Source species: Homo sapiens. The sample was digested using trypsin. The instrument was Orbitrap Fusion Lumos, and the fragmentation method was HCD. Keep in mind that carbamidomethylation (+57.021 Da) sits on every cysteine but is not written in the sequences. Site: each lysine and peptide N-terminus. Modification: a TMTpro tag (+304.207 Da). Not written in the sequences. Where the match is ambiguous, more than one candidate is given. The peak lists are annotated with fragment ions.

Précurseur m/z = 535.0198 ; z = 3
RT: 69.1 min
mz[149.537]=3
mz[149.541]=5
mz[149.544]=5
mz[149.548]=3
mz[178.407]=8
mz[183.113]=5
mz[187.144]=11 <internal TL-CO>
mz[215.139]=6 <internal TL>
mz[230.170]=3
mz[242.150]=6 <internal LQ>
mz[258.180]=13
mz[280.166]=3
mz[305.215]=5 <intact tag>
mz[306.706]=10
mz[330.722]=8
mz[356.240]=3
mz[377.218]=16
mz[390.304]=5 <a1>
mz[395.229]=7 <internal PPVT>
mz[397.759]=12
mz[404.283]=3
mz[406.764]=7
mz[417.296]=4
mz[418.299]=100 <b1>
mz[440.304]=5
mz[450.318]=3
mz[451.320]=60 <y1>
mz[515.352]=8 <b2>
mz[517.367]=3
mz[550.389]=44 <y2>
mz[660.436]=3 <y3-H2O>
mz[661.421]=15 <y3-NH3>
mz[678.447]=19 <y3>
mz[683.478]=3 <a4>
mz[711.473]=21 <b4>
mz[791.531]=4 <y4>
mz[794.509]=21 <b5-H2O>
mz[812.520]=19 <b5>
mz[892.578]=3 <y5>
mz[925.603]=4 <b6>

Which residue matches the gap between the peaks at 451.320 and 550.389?
Gap 99.069: valine (V), residue mass 99.068.

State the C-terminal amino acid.
K, lysine.

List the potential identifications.
LPPVTLQVK
Estimated probability: 99%
Next best: none

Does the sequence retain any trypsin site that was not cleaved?
There are none.

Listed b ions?
b1, b2, b4, b5 and b6.

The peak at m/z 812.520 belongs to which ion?
That peak, m/z 812.520, is b5: the first 5 residues (LPPVT), charge 1+.

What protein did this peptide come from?
Ladinin-1 (LAD1, O00515), residues 336 to 344.